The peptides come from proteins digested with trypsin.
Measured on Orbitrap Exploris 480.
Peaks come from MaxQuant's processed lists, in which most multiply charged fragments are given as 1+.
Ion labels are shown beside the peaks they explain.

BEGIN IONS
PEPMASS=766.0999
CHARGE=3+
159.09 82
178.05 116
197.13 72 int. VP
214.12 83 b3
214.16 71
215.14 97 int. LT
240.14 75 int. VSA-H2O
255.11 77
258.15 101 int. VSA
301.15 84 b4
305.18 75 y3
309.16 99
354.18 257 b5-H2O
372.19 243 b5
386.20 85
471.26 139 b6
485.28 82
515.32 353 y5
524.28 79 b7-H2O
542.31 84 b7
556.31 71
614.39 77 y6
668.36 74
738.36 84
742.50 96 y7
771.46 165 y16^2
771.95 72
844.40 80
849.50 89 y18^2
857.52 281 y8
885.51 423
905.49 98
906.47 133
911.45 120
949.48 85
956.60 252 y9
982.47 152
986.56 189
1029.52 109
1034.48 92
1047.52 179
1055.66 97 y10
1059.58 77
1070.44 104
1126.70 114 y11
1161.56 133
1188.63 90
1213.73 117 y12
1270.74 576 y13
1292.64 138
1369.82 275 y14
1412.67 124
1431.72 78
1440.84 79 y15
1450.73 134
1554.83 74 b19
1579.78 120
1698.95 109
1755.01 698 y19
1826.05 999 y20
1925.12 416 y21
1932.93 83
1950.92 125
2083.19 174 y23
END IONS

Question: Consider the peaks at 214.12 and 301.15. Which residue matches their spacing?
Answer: Subtraction gives 87.03, which matches the residue mass of serine (S) (87.03).

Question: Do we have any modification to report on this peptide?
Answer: Yes, it carries deamidation on N19.

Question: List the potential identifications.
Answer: GGVSAVAGGVTAVGSAVVN(deam)KVPLTGK
Confidence: 99%